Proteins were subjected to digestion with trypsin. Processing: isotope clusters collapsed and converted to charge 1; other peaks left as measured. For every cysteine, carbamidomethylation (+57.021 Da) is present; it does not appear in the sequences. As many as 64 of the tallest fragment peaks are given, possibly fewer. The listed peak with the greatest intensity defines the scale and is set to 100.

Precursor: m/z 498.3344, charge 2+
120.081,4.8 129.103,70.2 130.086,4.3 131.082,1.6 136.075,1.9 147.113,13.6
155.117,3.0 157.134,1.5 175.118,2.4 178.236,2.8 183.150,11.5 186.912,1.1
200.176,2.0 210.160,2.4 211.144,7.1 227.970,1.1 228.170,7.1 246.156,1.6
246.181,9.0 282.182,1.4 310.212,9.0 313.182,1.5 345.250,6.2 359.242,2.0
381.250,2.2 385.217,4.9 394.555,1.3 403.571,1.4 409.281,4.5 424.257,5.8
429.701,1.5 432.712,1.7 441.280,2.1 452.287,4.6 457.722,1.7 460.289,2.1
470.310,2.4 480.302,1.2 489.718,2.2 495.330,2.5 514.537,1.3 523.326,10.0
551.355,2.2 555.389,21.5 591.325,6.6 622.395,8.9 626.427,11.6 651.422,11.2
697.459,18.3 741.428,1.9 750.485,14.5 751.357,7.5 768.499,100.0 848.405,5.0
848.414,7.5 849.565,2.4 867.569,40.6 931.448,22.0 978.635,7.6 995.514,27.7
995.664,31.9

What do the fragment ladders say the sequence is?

Given a precursor m/z of 498.3344 and a charge of 2+, the neutral mass equals 994.654 Da.

With water plus a proton (19.018) as the starting point, the y ladder from the C-terminus reads:
y1 147.113: +128.095 = K
y2 246.181: +99.068 = V
y3 345.250: +99.069 = V
y5 555.389: +210.139 = a gap (could be L/I + P, in either order)
y6 626.427: +71.038 = A
y7 697.459: +71.032 = A
y8 768.499: +71.040 = A
y9 867.569: +99.070 = V
Last y -> MH+ (whole peptide): 128.09 = K

Here is the b series, read from the N-terminus and starting from a proton (1.007):
b2 228.170: +227.163 = a gap (could be K + V, in either order)
b? 441.280: +213.110 = a gap (could be G + R, or N + V, in either order)
b? 651.422: +210.142 = a gap (could be L/I + P, in either order)
b? 750.485: +99.063 = V
b? 849.565: +99.080 = V
What is left from the last b ion to MH+ less water: 128.09 = K

What the steps support is KVAAA<gap 210.142>VVK; they leave the rest open.

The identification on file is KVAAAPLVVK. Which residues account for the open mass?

210.142 = PL (calculated 210.137)
Peptide mass: 994.654 Da (calculated).

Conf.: very high
Peaks accounted for:
129.103: y1-H2O
130.086: y1-NH3
147.113: y1
200.176: a2
210.160: b2-H2O
211.144: b2-NH3
228.170: b2
246.181: y2
282.182: b3-NH3
310.212: internal PLV
345.250: y3
381.250: internal APLV
409.281: internal PLVV
424.257: b5-NH3
441.280: b5
555.389: y5
626.427: y6
651.422: b7
697.459: y7
750.485: b8
768.499: y8
849.565: b9
867.569: y9
995.664: precursor